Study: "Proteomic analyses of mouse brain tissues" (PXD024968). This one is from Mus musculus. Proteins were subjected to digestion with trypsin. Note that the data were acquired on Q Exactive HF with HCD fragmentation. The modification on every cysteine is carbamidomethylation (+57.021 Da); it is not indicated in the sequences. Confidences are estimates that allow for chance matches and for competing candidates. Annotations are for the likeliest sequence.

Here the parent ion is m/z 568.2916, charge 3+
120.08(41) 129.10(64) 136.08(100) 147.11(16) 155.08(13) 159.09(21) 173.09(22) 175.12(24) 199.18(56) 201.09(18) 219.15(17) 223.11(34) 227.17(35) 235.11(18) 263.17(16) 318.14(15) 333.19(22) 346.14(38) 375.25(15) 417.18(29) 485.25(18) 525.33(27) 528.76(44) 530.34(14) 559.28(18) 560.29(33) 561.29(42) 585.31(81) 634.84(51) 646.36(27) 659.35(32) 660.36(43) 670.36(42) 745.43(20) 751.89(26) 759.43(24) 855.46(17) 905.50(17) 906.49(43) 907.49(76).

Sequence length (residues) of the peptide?
The peptide is 14 residues long.

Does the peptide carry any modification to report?
No, there is none to report.

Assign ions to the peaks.
y1 +R	175.12
y4 +PRP	525.33
y4^2	263.17
y7^2 +WEE	485.25
y8^2 +S	528.76
y9^2 +L	585.31
y10^2 +V	634.84
y11^2 +A	670.36
y12^2 +Y	751.89
b2 +EA	201.09
b3-18	346.14
b4-18	417.18
a2	173.09
int(AY)	235.11
Imm-Y	136.08
Imm-W	159.09

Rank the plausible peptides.
EAYAVLSWEEPRPR - 99%

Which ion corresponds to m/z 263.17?
m/z 263.17 is assigned as y4^2, that is, the last 4 residues (PRPR), charge 2+.